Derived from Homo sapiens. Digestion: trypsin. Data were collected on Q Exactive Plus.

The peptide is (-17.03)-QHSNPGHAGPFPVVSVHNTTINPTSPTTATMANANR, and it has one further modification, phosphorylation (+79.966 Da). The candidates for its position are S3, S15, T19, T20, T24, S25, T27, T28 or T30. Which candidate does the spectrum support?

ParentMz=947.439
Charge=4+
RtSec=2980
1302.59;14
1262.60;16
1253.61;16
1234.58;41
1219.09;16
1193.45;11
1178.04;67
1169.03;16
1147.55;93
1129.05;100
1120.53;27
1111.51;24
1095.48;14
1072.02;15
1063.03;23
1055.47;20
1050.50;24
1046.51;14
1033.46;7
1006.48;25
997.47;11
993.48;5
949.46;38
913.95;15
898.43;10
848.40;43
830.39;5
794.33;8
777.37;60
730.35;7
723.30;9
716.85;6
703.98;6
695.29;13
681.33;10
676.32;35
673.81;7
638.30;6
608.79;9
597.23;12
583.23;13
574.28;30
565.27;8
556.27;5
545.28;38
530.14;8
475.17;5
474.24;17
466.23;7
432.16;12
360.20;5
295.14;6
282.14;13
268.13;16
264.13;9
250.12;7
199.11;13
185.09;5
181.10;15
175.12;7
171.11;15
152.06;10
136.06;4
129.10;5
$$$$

So it is S3: (-17.03)-QHS(+79.97)NPGHAGPFPVVSVHNTTINPTSPTTATMANANR. S3 accounts for b11++ at 597.23, b13++ at 695.29 and b11 at 1193.45, which S15 cannot do. Judged by b11++ at 597.23, b13++ at 695.29 and b11 at 1193.45, the fit is to S3 and not to T19. S3 accounts for b11++ at 597.23, b13++ at 695.29 and b11 at 1193.45, which T20 cannot do.

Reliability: 0.99
Ions assigned: 171.11 internal PT-CO, 175.12 y1, 181.10 internal PT-H2O, 185.09 internal SP, 199.11 internal PT, 360.20 y3, 432.16 b4-H3PO4, 466.23 y9-H2O++, 474.24 y4, 475.17 b9++, 530.14 b4, 545.28 y5, 565.27 y11-H2O++, 574.28 y11++, 597.23 b11++, 608.79 y12-H2O++, 676.32 y6, 695.29 b13++, 716.85 y14++, 723.30 b7-H3PO4, 777.37 y7, 794.33 b8-H3PO4, 830.39 y8-H2O, 848.40 y8, 949.46 y9, 1033.46 y10-NH3, 1050.50 y10, 1055.47 b20-H2O++, 1072.02 b21-H3PO4++, 1095.48 b11-H3PO4, 1129.05 b22-H3PO4++, 1147.55 y11, 1169.03 b22-H2O++, 1178.04 b22++, 1193.45 b11, 1234.58 y12